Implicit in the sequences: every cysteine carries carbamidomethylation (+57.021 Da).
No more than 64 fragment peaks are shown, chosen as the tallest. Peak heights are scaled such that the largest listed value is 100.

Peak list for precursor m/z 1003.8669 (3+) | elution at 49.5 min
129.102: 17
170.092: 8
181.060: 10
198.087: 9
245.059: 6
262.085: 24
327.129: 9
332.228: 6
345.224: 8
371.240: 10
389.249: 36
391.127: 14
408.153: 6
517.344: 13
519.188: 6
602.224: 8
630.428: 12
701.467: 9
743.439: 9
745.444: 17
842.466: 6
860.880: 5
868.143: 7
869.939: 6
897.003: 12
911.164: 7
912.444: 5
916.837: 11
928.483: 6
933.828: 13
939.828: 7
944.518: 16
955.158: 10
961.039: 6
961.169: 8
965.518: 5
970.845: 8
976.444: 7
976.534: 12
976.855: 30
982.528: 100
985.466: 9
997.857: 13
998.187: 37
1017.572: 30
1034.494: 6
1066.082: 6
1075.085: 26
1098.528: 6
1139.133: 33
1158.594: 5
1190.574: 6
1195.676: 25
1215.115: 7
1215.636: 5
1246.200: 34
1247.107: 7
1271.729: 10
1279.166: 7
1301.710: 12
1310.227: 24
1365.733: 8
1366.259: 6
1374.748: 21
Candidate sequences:
#1 NM(+15.99)EQTIKDLQHRLDEAEQIALKGGKK (high, 99%)
Modifications: oxidation on M2
Chemical formula: C127H217N39O43S
Calculated mass: 3008.5713 Da
Neutral mass: 3008.579 Da
Stretches of unproven order: N1-M2, H11-D14, E15-E17, Q18-I19, G24-K26
Marked peaks:
129.102: 17 = y(1)-H2O
170.092: 8 = none
181.060: 10 = none
198.087: 9 = b(2)-CH4SO
245.059: 6 = b(2)-NH3
262.085: 24 = b(2)
327.129: 9 = b(3)-CH4SO
332.228: 6 = y(3)
345.224: 8 = none
371.240: 10 = y(4)-H2O
389.249: 36 = y(4)
391.127: 14 = b(3)
408.153: 6 = none
517.344: 13 = y(5)
519.188: 6 = b(4)
602.224: 8 = b(5)-H2O
630.428: 12 = y(6)
701.467: 9 = y(7)
743.439: 9 = none
745.444: 17 = none
842.466: 6 = none
860.880: 5 = none
868.143: 7 = none
869.939: 6 = none
897.003: 12 = y(16)^2+
911.164: 7 = none
912.444: 5 = b(8)-CH4SO
916.837: 11 = y(24)^3+
928.483: 6 = none
933.828: 13 = none
939.828: 7 = none
944.518: 16 = none
955.158: 10 = none
961.039: 6 = y(17)^2+
961.169: 8 = none
965.518: 5 = none
970.845: 8 = none
976.444: 7 = b(8)
976.534: 12 = none
976.855: 30 = none
982.528: 100 = prec-CH4SO^3+
985.466: 9 = none
997.857: 13 = prec-H2O^3+
998.187: 37 = prec-NH3^3+
1017.572: 30 = y(18)^2+
1034.494: 6 = b(17)^2+
1066.082: 6 = y(19)-H2O^2+
1075.085: 26 = y(19)^2+
1098.528: 6 = none
1139.133: 33 = y(20)^2+
1158.594: 5 = none
1190.574: 6 = b(20)^2+
1195.676: 25 = y(21)^2+
1215.115: 7 = none
1215.636: 5 = none
1246.200: 34 = y(22)^2+
1247.107: 7 = none
1271.729: 10 = y(12)
1279.166: 7 = none
1301.710: 12 = y(23)-NH3^2+
1310.227: 24 = y(23)^2+
1365.733: 8 = y(24)-H2O^2+
1366.259: 6 = none
1374.748: 21 = y(24)^2+

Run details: The sample was sourced from Homo sapiens. Sample conditions: clinical group: histologically normal; time: fetal; material: heart; extract: basic reversed-phase peptide fractionation; method: basic reversed-phase fractionation, LTQ Orbitrap Elite; fraction: 27. Protease: trypsin. Fragmentation type: HCD.